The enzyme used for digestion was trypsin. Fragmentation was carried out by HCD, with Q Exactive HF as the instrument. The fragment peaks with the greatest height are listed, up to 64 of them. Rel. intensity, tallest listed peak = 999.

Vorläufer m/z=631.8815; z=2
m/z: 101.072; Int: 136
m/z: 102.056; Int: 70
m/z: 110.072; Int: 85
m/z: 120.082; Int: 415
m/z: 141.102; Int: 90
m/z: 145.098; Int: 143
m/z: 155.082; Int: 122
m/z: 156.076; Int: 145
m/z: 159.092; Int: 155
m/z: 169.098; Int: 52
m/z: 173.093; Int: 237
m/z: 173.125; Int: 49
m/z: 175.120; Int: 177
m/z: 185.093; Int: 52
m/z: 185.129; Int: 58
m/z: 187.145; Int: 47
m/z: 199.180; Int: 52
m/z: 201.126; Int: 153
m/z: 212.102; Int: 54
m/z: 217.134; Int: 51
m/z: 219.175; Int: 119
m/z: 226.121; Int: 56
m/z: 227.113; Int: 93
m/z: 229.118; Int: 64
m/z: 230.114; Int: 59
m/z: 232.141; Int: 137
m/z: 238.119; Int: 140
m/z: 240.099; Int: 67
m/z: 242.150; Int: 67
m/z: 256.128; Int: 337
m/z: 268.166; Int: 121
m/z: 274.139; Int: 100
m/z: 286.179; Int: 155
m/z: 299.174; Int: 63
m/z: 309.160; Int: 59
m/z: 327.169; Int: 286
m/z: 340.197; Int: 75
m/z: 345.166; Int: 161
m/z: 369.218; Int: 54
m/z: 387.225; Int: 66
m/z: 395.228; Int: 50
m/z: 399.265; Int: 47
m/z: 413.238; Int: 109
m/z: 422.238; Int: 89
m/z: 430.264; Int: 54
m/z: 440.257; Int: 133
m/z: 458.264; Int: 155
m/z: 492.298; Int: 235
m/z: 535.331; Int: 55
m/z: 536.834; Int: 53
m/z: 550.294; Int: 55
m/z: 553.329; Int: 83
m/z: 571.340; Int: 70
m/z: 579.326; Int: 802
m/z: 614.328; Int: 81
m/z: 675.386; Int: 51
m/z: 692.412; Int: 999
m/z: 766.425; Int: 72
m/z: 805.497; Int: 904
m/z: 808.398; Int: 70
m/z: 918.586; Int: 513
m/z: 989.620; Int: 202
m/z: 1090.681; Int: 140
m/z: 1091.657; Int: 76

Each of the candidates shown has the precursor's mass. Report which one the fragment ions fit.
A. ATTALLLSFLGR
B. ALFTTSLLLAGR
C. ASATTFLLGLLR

Final answer: A, ATTALLLSFLGR. Matched b and y ions per candidate: 13 for A, 3 for B and 2 for C.

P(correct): 0.99
Peak labels: 120.082 immonium F, 145.098 a2, 155.082 b2-H2O, 173.093 b2, 175.120 y1, 185.129 internal-AL, 201.126 internal-LS, 232.141 y2, 256.128 b3-H2O, 268.166 internal-TAL-H2O, 274.139 b3, 286.179 internal-TAL, 327.169 b4-H2O, 387.225 internal-TTAL, 399.265 internal-TALL, 440.257 b5-H2O, 458.264 b5, 492.298 y4, 536.834 y10-H2O++, 553.329 b6-H2O, 571.340 b6, 579.326 y5, 675.386 y6-NH3, 692.412 y6, 805.497 y7, 918.586 y8, 989.620 y9, 1090.681 y10